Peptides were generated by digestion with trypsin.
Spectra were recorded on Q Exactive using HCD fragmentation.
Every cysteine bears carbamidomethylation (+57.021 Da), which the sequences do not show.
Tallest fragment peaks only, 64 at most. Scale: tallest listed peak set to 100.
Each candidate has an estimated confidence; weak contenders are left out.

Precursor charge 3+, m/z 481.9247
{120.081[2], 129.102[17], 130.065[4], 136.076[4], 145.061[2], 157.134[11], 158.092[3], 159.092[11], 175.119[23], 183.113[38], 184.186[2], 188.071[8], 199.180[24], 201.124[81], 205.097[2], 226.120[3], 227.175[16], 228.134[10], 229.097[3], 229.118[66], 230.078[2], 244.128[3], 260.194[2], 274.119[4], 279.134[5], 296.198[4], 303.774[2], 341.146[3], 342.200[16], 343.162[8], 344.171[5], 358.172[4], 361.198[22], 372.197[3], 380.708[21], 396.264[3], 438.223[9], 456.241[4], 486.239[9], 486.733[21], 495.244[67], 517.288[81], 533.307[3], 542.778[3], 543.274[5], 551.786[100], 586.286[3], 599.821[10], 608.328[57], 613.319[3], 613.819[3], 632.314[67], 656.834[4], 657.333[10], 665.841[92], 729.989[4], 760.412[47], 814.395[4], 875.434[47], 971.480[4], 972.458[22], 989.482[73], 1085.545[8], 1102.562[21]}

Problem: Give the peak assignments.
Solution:
mz,ion
175.119,y1
361.198,y2
517.288,y4
632.314,y5
760.412,y6
380.708,y6^2+
875.434,y7
438.223,y7^2+
989.482,y8
495.244,y8^2+
1102.562,y9
551.786,y9^2+
608.328,y10^2+
665.841,y11^2+
229.118,b2
342.200,b3
158.092,y1-NH3
344.171,y2-NH3
372.197,y6-NH3^2+
971.480,y8-H2O
972.458,y8-NH3
486.239,y8-H2O^2+
486.733,y8-NH3^2+
1085.545,y9-NH3
542.778,y9-H2O^2+
543.274,y9-NH3^2+
599.821,y10-NH3^2+
656.834,y11-H2O^2+
657.333,y11-NH3^2+
201.124,a2
199.180,int. IL-CO
227.175,int. IL
228.134,int. LN
230.078,int. ND
244.128,int. DK
343.162,int. LND
358.172,int. NDK
159.092,immonium W

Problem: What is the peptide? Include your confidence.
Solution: LDILNDKDGVWR (99%)

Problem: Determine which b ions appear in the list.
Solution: b2 and b3.